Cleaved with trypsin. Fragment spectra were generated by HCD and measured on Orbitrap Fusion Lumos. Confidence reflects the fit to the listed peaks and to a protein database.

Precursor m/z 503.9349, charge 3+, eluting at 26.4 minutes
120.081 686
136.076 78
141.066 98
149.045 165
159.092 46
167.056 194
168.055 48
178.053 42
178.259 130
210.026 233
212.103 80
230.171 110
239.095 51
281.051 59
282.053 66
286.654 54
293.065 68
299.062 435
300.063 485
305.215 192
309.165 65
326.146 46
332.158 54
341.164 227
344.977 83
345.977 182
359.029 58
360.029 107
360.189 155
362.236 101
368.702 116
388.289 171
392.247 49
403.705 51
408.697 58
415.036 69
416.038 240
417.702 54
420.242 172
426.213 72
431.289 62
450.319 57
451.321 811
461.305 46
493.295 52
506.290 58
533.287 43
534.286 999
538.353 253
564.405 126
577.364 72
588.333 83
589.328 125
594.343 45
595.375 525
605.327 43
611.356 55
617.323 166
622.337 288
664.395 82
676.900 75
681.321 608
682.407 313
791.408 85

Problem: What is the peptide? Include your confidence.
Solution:
#1 [+304.2071]-DNM[+15.9949]FSGSK[+304.2071]: 99%

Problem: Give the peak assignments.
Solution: 120.081 -> immonium F; 305.215 -> tag ion; 392.247 -> a1; 420.242 -> b1; 451.321 -> y1; 506.290 -> a2; 534.286 -> b2; 538.353 -> y2; 577.364 -> y3-H2O; 595.375 -> y3; 617.323 -> b3-CH4SO; 664.395 -> y4-H2O; 681.321 -> b3; 682.407 -> y4